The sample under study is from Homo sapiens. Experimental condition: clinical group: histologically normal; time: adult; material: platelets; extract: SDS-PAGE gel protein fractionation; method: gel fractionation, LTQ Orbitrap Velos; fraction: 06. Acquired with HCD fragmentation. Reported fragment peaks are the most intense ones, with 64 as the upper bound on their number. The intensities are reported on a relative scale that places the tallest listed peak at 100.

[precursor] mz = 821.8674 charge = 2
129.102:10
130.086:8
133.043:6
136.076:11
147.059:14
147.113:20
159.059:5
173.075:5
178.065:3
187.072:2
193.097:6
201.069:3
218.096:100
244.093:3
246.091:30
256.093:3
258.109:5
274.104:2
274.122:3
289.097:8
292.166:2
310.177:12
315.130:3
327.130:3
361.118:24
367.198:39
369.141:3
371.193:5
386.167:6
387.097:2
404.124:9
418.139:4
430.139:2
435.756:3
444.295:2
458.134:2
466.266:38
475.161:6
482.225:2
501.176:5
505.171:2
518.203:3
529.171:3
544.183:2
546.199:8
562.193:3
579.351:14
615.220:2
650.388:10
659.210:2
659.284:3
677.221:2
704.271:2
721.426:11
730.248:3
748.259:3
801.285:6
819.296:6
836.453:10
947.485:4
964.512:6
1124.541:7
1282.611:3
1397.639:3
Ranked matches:
  [Carbamyl]-MADGTC[Carbamidomethyl]QDAAIVGYK [firm]
Mods: carbamylation on the N-terminus and carbamidomethylation on C6
Mass error: +4.6 ppm
Bonds covered: 13 of 14
Taxon: Homo sapiens
Stretches of unproven order: M1-A2
Ion assignments: 218.096 -> a2, 367.198 -> y3, 466.266 -> y4, 246.091 -> b2, 361.118 -> b3, 147.113 -> y1, 147.059 -> a1, 579.351 -> y5, 310.177 -> y2, 721.426 -> y7, 136.076 -> immonium Y, 836.453 -> y8, 129.102 -> y1-H2O, 650.388 -> y6, 404.124 -> int C[Carbamidomethyl]QD, 130.086 -> y1-NH3, 289.097 -> int C[Carbamidomethyl]Q, 1124.541 -> y10, 964.512 -> y9, 475.161 -> int C[Carbamidomethyl]QDA, 133.043 -> immonium C(cam), 386.167 -> int QDAA, 258.109 -> int DAA, 501.176 -> b5-H2O, 371.193 -> int DAAI, 418.139 -> b4, 947.485 -> y9-NH3, 244.093 -> int QD, 256.093 -> int DGT-H2O, 315.130 -> int QDA, 1282.611 -> y12, 1397.639 -> y13, 187.072 -> int AD, 505.171 -> int TC[Carbamidomethyl]QD, 292.166 -> y2-H2O, 274.104 -> int DGT